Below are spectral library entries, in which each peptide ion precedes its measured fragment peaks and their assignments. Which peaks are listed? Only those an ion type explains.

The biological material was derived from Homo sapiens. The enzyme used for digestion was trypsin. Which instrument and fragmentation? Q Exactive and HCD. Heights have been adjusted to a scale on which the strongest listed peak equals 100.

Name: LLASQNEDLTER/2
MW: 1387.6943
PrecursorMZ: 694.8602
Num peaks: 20
158.093 10 y1-NH3
159.078 6 int. AS
175.120 61 y1
197.130 12 int. LT-H2O
199.182 100 a2
215.141 7 int. LT
216.100 17 int. SQ
227.177 79 b2
298.215 11 b3
304.164 12 y2
405.216 29 y3
518.297 40 y4
633.323 33 y5
762.367 26 y6
876.411 61 y7
987.443 22 y8-NH3
1004.474 18 y8
1091.504 70 y9
1145.521 14 y10-NH3
1162.542 93 y10
Estimated confidence: very high, 99%

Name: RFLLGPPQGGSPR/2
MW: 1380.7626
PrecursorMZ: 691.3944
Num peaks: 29
120.082 3 Imm-F
157.110 15 y1-H2O
158.093 7 y1-NH3
175.120 29 y1
255.147 34 y2-NH3
261.160 4 int. FL
272.174 17 y2
287.152 10 b2-NH3
304.178 4 b2
398.213 7 y8++
400.237 7 b3-NH3
417.262 7 b3
473.253 7 y5
530.347 13 b4
587.372 20 b5
681.345 4 y7-NH3
682.391 18 precursor-H2O++
682.882 100 precursor-NH3++
778.384 6 y8-NH3
795.417 16 y8
852.440 15 y9
909.537 8 b8
965.527 14 y10
1023.591 7 b10
1078.615 15 y11
1082.616 15 a11
1093.604 7 b11-NH3
1110.609 20 b11
1225.682 27 y12
Estimated confidence: very high, 99%

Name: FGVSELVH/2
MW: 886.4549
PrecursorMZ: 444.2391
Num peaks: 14
120.082 100 Imm-F
156.078 45 y1
177.103 11 a2
205.099 24 b2
237.136 4 y2-H2O
255.147 14 y2
330.169 16 int. SEL
368.233 4 y3
429.238 7 int. VSEL
566.297 3 y5-H2O
584.308 15 y5
683.378 3 y6
722.385 3 y7-H2O
740.398 9 y7
Estimated confidence: very high, 99%